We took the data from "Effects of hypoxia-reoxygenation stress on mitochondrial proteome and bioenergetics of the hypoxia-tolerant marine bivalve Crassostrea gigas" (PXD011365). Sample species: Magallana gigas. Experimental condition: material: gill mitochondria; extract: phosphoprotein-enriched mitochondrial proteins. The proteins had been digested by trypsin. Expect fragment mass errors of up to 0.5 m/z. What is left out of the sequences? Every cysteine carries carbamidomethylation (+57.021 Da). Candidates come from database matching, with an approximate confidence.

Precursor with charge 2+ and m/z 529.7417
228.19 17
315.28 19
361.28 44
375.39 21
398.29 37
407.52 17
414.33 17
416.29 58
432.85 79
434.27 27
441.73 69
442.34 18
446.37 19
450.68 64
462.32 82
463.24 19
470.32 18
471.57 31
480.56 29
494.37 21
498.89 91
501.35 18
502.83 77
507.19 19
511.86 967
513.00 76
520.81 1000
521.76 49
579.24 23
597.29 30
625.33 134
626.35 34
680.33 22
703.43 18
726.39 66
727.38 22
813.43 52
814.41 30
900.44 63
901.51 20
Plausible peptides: {"GTSSTYTGER": "very strong"}
Mods: none
Molecular formula: C42H67N13O19
Theoretical neutral mass: 1057.4676 Da
Matched intensity: 49%
Protein: Corrinoid adenosyltransferase MMAB (A0A8W8K0X1)
Species: Magallana gigas
Residues the ladder does not order: G1-T2, G8-R10
Ion assignments: y(3) at 361.28; y(4) at 462.32; y(5) at 625.33; y(6) at 726.39; y(7) at 813.43; y(8) at 900.44; b(5) at 434.27; b(6) at 597.29; b(3)-H2O at 228.19; b(5)-H2O at 416.29; b(6)-H2O at 579.24; b(7)-H2O at 680.33; p-H2O 2+ at 520.81; y(4) 13C at 463.24; y(5) 13C at 626.35; y(7) 13C at 814.41; y(8) 13C at 901.51